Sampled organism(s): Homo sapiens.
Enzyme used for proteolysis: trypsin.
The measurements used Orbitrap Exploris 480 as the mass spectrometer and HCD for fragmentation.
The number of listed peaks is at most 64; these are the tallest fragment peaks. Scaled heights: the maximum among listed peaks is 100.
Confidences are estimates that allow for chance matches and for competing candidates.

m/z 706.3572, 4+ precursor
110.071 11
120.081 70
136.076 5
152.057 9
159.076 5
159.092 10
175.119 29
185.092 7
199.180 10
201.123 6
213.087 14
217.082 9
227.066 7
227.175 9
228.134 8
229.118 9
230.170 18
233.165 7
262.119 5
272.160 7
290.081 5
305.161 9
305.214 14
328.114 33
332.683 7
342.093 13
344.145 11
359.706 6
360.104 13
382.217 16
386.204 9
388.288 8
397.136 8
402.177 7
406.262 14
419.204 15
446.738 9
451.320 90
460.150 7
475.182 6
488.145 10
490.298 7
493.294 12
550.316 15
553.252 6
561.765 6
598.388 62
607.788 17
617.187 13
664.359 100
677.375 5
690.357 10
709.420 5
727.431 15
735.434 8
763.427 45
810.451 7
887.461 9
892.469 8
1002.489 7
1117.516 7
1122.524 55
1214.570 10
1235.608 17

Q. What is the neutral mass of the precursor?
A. Applying (m/z − 1.00728) × 4 yields 2821.400 Da.

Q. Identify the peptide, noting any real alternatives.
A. (tmtpro)-TSGNVEDDLIIFPDDC(cam)EFK(tmtpro)
Probability correct: 0.99

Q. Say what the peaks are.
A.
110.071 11 unknown
120.081 70 immonium F
136.076 5 unknown
152.057 9 unknown
159.076 5 unknown
159.092 10 unknown
175.119 29 unknown
185.092 7 PD-CO internal
199.180 10 LI-CO internal
201.123 6 VE-CO internal
213.087 14 PD internal
217.082 9 unknown
227.066 7 unknown
227.175 9 LI internal
228.134 8 unknown
229.118 9 VE internal
230.170 18 unknown
233.165 7 unknown
262.119 5 unknown
272.160 7 unknown
290.081 5 C(cam)E internal
305.161 9 unknown
305.214 14 tag ion
328.114 33 PDD internal
332.683 7 unknown
342.093 13 EDD-H2O internal
344.145 11 VED internal
359.706 6 unknown
360.104 13 EDD internal
382.217 16 unknown
386.204 9 unknown
388.288 8 unknown
397.136 8 unknown
402.177 7 unknown
406.262 14 b1
419.204 15 unknown
446.738 9 unknown
451.320 90 y1
460.150 7 unknown
475.182 6 FPDD internal
488.145 10 PDDC(cam) internal
490.298 7 unknown
493.294 12 b2
550.316 15 b3
553.252 6 unknown
561.765 6 unknown
598.388 62 y2
607.788 17 y7^2+
617.187 13 PDDC(cam)E internal
664.359 100 b4
677.375 5 unknown
690.357 10 unknown
709.420 5 y3-H2O
727.431 15 y3
735.434 8 a5
763.427 45 b5
810.451 7 unknown
887.461 9 y4
892.469 8 b6
1002.489 7 y5
1117.516 7 y6
1122.524 55 b8
1214.570 10 y7
1235.608 17 b9